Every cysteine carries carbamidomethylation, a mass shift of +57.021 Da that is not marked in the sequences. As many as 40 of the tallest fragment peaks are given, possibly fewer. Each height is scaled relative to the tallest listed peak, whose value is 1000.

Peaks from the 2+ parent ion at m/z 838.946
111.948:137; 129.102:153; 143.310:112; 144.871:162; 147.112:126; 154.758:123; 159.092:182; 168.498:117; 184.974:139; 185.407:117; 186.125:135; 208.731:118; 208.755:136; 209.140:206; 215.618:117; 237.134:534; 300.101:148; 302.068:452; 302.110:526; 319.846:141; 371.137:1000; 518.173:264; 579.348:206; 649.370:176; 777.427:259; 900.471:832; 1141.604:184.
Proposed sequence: HVGELLQPPSEETLK
ID confidence: 90%
Other candidates: none
Intensity explained: 36%
Bond coverage: 5 of 14
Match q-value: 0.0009
Source protein: Ribosome biogenesis GTPase YqeH (BSQ49_07870, A0A3Q8CCL2)
Position in protein: 307-321
Neutral mass: 1675.877 Da
Residues whose order the peaks leave open: H1-V2, G3-L5, P8-L14
Matched peaks:
y1-H2O: 129.102
y1: 147.112
a2: 209.140
b2: 237.134
b6: 649.370
b7: 777.427
y8: 900.471
y10: 1141.604

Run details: The sample: organism: Liquorilactobacillus hordei; strain: TMW 1.1822; material: whole culture cells; treatment: none (single culture); time: 10 hour; medium: water kefir medium. The peptides result from digestion with trypsin. These are HCD spectra acquired on Q Exactive HF.